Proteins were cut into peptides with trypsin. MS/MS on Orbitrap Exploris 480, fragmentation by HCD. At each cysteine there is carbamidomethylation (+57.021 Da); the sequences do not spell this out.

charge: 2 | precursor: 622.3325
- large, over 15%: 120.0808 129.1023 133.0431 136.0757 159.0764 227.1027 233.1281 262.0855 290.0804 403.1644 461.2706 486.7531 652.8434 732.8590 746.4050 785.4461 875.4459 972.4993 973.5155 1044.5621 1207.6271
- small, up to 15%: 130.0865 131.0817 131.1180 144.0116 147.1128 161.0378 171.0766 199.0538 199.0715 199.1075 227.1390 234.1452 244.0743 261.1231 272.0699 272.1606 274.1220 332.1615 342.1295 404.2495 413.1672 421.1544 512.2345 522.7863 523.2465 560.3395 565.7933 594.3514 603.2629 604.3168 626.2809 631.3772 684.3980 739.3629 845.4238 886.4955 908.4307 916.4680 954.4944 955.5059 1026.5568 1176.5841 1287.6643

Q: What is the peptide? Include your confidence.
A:
#1 SAIPEDAVGGISK - 99%

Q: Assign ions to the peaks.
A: 147.1128 y1, 234.1452 y2, 404.2495 y4, 461.2706 y5, 560.3395 y6, 631.3772 y7, 746.4050 y8, 875.4459 y9, 972.4993 y10, 486.7531 y10 2+, 159.0764 b2, 272.1606 b3, 129.1023 y1-H2O, 130.0865 y1-NH3, 954.4944 y10-H2O, 131.0817 a2, 342.1295 internal PED, 413.1672 internal PEDA, 512.2345 internal PEDAV, 955.5059 y10-H2O iso1

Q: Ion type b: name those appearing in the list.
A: b2 and b3.